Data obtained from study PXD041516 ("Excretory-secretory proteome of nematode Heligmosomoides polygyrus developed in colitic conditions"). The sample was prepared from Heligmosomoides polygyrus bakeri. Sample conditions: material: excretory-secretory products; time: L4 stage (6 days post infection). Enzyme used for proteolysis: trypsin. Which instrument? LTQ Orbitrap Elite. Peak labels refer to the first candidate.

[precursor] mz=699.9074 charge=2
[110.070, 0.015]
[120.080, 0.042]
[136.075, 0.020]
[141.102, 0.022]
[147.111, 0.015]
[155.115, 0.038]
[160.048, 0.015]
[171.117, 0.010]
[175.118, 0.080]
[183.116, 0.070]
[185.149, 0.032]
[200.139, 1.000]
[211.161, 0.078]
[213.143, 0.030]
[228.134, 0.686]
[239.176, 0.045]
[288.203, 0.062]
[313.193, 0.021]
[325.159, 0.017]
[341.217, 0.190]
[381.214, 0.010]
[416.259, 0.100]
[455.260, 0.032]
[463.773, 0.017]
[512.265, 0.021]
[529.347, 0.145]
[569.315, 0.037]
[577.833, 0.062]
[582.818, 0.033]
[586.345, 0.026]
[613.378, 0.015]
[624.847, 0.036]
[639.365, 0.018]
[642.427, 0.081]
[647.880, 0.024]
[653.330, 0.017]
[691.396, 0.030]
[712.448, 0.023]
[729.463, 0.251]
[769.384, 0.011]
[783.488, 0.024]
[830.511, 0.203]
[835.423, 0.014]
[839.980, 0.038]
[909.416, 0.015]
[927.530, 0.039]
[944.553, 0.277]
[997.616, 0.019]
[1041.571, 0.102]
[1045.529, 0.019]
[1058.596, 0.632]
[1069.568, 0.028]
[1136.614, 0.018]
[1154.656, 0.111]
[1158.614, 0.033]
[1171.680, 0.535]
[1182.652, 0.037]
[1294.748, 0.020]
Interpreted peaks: [(175.118, "y1 +R"), (288.203, "y2 +I"), (416.259, "y3 +Q"), (529.347, "y4 +L"), (642.427, "y5 +I"), (729.463, "y6 +S"), (830.511, "y7 +T"), (944.553, "y8 +N"), (1058.596, "y9 +N"), (1171.680, "y10 +L"), (586.345, "y10++"), (228.134, "b2 +NI"), (341.217, "b3 +L"), (455.260, "b4 +N"), (927.530, "y8-NH3"), (463.773, "y8-H2O++"), (1041.571, "y9-NH3"), (1154.656, "y10-NH3"), (577.833, "y10-NH3++"), (653.330, "b6-NH3"), (200.139, "a2"), (691.396, "parent-NH3++")]
Top candidate: NILNNTSILQIR
ID confidence: 99%
Also possible: nothing close
Formula: C60H107N19O19
Calculated mass: 1397.7991 Da
Mass error: +0.8 ppm
Share of listed intensity explained: 83%
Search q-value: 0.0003
Measured neutral mass: 1397.800 Da
Order not fixed by the main ion series: N1-I2